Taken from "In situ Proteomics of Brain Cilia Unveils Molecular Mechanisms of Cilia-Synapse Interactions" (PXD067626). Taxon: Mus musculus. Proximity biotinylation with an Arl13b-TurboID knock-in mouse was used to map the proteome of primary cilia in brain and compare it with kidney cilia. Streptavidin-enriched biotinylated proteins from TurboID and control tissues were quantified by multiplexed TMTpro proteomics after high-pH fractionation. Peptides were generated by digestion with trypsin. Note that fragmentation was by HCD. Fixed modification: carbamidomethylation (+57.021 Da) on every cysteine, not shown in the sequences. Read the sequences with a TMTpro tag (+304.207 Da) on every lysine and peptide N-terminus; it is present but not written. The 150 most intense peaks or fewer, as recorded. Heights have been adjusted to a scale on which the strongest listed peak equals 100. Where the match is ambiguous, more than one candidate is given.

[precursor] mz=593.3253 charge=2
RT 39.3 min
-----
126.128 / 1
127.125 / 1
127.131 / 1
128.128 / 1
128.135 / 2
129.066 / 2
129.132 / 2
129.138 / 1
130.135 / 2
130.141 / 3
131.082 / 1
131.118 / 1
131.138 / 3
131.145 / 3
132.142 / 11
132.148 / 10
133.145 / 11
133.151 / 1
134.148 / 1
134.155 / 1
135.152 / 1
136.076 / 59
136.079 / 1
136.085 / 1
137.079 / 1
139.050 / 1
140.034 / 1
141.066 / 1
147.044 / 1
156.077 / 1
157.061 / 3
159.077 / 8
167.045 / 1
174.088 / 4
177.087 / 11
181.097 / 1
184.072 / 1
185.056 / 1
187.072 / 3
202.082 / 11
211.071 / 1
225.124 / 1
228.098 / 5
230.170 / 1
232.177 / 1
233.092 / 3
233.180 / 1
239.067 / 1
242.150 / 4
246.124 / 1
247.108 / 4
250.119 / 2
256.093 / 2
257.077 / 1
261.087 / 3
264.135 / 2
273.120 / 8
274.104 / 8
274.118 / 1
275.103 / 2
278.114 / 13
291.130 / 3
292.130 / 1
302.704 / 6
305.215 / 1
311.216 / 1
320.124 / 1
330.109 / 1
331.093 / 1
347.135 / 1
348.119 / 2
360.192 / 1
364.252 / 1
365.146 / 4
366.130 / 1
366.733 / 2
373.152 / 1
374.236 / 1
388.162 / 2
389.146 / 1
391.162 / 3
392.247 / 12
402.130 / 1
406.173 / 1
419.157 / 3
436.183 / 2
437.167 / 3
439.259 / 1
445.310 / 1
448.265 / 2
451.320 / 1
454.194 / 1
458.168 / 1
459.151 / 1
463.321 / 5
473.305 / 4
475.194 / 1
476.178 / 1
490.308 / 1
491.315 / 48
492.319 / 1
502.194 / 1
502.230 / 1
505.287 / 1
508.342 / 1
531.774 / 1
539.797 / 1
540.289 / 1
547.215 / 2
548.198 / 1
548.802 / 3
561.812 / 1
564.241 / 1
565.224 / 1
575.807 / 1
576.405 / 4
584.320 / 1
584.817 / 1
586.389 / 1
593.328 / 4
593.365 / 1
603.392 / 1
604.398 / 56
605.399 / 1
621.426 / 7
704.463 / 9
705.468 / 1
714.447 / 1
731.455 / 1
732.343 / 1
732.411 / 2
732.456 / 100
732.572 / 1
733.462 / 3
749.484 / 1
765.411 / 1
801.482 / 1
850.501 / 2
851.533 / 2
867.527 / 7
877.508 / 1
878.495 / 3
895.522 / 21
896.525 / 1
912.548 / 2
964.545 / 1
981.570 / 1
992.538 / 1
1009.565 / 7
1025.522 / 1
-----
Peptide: SVLQYNSA
Probability: 0.99
Also possible: none close
Molecular formula: C46[13C]7H85N11[15N]2O17
Error: -0.1 ppm
Backbone bonds with an ion: 6 of 7
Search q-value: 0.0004
Source protein: Phosphatidylinositol 4-kinase alpha (Pi4ka, E9Q3L2)
Protein positions: 846-853
Specificity: one end was not made by the enzyme
Order not shown by the fragments: S7-A8
Marked peaks: y2+ at 177.087, y3+ at 291.130, y4+ at 454.194, b1+ at 392.247, b2+ at 491.315, b3+ at 604.398, b4+ at 732.456, b5+ at 895.522, b6+ at 1009.565, y2-H2O+ at 159.077, y3-H2O+ at 273.120, y3-NH3+ at 274.104, y4-H2O+ at 436.183, y4-NH3+ at 437.167, y5-H2O+ at 564.241, y5-NH3+ at 565.224, b2-H2O+ at 473.305, b3-H2O+ at 586.389, b4-H2O+ at 714.447, b5-H2O+ at 877.508, b5-NH3+ at 878.495, b6-NH3+ at 992.538, a1+ at 364.252, a2+ at 463.321, a3+ at 576.405, a4+ at 704.463, a5+ at 867.527, a6+ at 981.570, parent-H2O++ at 584.320, parent++ at 593.328, internal NS-CO at 174.088, internal NS-H2O at 184.072, internal NS at 202.082, internal LQ at 242.150, internal YN-CO at 250.119, internal QY-CO at 264.135, internal YN at 278.114, internal QY at 292.130, internal YNS-H2O at 347.135, internal YNS at 365.146, internal QYN at 406.173, imm Y at 136.076, whole tag at 305.215, reporter at 126.128, reporter at 127.125, reporter at 127.131, reporter at 128.128, reporter at 128.135, reporter at 129.132, reporter at 129.138, reporter at 130.135, reporter at 130.141, reporter at 131.138, reporter at 131.145, reporter at 132.142, reporter at 132.148, reporter at 133.145, reporter at 133.151, reporter at 134.148, reporter at 134.155, reporter at 135.152, imm Y isotope at 137.079, b2+ isotope at 492.319, parent-H2O++ isotope at 584.817, b3+ isotope at 605.399, a4+ isotope at 705.468, b4+ isotope at 733.462, b5+ isotope at 896.525